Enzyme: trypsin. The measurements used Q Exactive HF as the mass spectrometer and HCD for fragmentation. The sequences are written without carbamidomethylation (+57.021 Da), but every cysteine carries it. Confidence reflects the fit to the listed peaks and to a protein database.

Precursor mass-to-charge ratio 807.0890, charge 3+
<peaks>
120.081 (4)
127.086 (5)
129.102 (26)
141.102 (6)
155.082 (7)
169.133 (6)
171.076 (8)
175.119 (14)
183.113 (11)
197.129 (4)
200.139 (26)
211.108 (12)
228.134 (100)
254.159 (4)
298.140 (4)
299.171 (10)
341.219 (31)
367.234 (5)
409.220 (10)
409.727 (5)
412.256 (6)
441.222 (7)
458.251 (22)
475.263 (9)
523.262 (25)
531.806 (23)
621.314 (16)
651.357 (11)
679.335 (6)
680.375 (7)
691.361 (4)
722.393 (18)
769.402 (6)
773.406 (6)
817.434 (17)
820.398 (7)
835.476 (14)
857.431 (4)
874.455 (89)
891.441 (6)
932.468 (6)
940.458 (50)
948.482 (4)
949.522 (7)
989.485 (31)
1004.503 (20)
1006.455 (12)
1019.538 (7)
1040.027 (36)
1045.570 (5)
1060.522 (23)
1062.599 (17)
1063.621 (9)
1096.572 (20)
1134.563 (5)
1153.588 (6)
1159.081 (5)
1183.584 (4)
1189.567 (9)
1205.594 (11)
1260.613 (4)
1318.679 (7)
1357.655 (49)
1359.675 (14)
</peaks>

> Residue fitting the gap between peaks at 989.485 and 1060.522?
The gap amounts to 71.037; the matching residue is alanine (A) at residue mass 71.037.

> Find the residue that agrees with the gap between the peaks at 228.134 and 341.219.
Gap: 113.085 | Match: leucine or isoleucine (L/I) | Residue mass: 113.084

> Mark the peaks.
ion	m/z
y1 +R	175.119
y3 +PW	458.251
y4 +Y	621.314
y6 +PV	817.434
y6++	409.220
y7 +G	874.455
y8 +N[Deamidated]	989.485
y9 +A	1060.522
y10 +E	1189.567
y11 +A	1260.613
y12 +P	1357.655
y12++	679.335
y17++	940.458
y18++ +K	1004.503
y19++ +A	1040.027
y20++ +L	1096.572
y21++ +N	1153.588
b2 +IN	228.134
b3 +L	341.219
b4 +A	412.256
b10	1062.599
b10++	531.806
b13++ +PAE	680.375
b15++ +AN[Deamidated]	773.406
y3-NH3	441.222
y7-NH3	857.431
b2-NH3	211.108
b10-NH3	1045.570
a2	200.139
internal-PG-CO	127.086
internal-PG	155.082
internal-PV-CO	169.133
internal-PV	197.129
internal-PR	254.159
internal-PAE	298.140
internal-NLA	299.171
internal-PRPGD	523.262

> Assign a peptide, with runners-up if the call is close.
INLAKPRPGDPAEAN[Deamidated]GPVYPWR
Est. probability: 99%
Competing matches: n/a

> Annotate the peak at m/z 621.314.
m/z 621.314 = y4; the last 4 residues (YPWR), charge 1+.

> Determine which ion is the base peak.
It is b2 at m/z 228.134: the first 2 residues (IN), charge 1+.